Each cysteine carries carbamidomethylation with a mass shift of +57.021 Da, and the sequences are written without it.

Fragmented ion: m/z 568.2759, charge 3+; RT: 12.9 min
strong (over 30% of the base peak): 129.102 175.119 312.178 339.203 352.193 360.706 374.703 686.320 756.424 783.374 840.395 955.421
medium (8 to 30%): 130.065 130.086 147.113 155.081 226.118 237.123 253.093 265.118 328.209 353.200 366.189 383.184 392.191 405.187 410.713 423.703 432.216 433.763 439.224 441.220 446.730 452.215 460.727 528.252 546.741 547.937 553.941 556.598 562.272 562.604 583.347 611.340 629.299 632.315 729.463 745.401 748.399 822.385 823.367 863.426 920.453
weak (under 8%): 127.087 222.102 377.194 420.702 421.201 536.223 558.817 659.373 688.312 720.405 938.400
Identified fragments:
175.119	y1 +R
312.178	y2 +H
441.220	y3 +E
528.252	y4 +S
629.299	y5 +T
686.320	y6 +G
783.374	y7 +P
392.191	y7^2+
840.395	y8 +G
420.702	y8^2+
955.421	y9 +D
546.741	y10^2+ +H
688.312	y12^2+ +PW
328.209	b2 +(carb)-KR
611.340	b4 +PW
748.399	b5 +H
374.703	b5^2+
863.426	b6 +D
432.216	b6^2+
920.453	b7 +G
460.727	b7^2+
383.184	y7-H2O^2+
822.385	y8-H2O
823.367	y8-NH3
938.400	y9-NH3
366.189	b5-NH3^2+
423.703	b6-NH3^2+
452.215	b7-NH3^2+
583.347	a4
720.405	a5
562.272	precursor-H2O^3+
562.604	precursor-NH3^3+
127.087	internal-GP-CO
155.081	internal-GP
253.093	internal-HD
421.201	internal-PWH
536.223	internal-PWHD
Proposed peptide: (carb)-KRPWHDGPGTSEHR (99%)
Modifications: carbamylation on the N-terminus | Chemical formula: C72H107N27O22 | Matched intensity: 61% | Species: Homo sapiens | Measured neutral mass: 1701.806 Da | Order not shown by the fragments: K1-R2, P3-W4

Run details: Sample: Homo sapiens. Protein cleavage by trypsin. Ion dissociation was performed by HCD.